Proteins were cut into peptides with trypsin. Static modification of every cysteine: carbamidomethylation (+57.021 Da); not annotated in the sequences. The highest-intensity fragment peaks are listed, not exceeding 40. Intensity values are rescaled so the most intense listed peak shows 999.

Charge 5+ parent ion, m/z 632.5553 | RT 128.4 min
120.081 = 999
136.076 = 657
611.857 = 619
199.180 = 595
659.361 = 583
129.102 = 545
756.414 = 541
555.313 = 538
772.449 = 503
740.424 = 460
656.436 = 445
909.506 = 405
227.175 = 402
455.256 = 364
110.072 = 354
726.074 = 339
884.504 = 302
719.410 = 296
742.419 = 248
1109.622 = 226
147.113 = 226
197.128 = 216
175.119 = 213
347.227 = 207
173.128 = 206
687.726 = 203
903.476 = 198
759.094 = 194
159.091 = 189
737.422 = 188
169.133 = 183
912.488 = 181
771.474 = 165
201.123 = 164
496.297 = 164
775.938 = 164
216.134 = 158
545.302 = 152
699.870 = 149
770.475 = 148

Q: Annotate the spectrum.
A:
175.119: y1
496.297: y4
659.361: y5
772.449: y6
909.506: y7
455.256: y7++
1109.622: y9
555.313: y9++
611.857: y10++
740.424: y13++
775.938: y14++
687.726: y19+++
726.074: y20+++
759.094: y21+++
737.422: b7
699.870: b13++
756.414: b14++
912.488: b18++
719.410: b7-H2O
903.476: b18-H2O++
197.128: a2
173.128: int LS-CO
199.180: int LI-CO
201.123: int LS
216.134: int SK
227.175: int LI
110.072: H immonium
120.081: F immonium
136.076: Y immonium

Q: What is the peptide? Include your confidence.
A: (pyro)-QLSKPVTFVDGRSLPAGSLISLHIYALHR (99%)

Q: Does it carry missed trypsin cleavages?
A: The enzyme failed to cut after R12, giving a count of 1.

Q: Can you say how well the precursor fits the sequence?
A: That is an error of 0.0 ppm, since the calculated m/z is 632.5553.

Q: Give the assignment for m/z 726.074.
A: The ion y20+++ accounts for m/z 726.074: the last 20 residues (DGRSLPAGSLISLHIYALHR), charge 3+.

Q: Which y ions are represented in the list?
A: y1, y4, y5, y6, y7, y9, y10, y13, y14, y19, y20 and y21.